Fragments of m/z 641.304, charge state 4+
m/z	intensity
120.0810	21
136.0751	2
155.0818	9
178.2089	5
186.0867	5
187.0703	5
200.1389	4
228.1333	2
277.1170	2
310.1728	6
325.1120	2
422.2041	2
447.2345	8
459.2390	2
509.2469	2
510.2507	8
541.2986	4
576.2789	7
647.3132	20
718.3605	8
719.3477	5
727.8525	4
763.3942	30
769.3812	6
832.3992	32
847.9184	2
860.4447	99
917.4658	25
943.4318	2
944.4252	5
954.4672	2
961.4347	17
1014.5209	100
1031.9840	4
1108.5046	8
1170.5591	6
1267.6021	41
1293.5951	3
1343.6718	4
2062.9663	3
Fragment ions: 310.17 (y2 +YK), 447.23 (y3 +H), 576.28 (y4 +E), 647.31 (y5 +A), 718.36 (y6 +A), 832.40 (y7 +N), 961.43 (y8 +E), 1108.50 (y9 +F), 1293.60 (y11 +GQ), 2062.97 (y18), 1031.98 (y18 2+), 186.09 (b2 +AN), 727.85 (b14 2+), 943.43 (y8-H2O), 719.35 (b14-NH3 2+), 120.08 (Imm-F), 136.08 (Imm-Y)
Best candidate: ANSNLGN[+0.9840]SHIFLGQFENAAEHYK - 0.85
Modified residues: deamidation on N7
Molecular formula: C113H164N32O37
Monoisotopic mass: 2561.1935 Da
Explained intensity: 30%
Bonds covered: 11 of 22
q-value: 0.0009
Observed mass: 2561.187 Da
Residues whose order the peaks leave open: A1-N2, S3-L5, G6-L12, G13-Q14, Y22-K23

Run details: Species listed for the study: Spodoptera frugiperda and Trichoplusia ni. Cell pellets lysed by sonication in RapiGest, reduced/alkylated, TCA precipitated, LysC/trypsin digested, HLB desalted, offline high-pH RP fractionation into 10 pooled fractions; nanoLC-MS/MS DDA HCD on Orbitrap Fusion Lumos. Sample details: strain: High Five; material: cells; extract: tryptic peptides, high pH reversed-phase prefractionated; method: MaxQuant Andromeda peak list, HCD FTMS. Protease used: trypsin. The peak lists were processed by MaxQuant, which moves fragments of known charge to their 1+ m/z.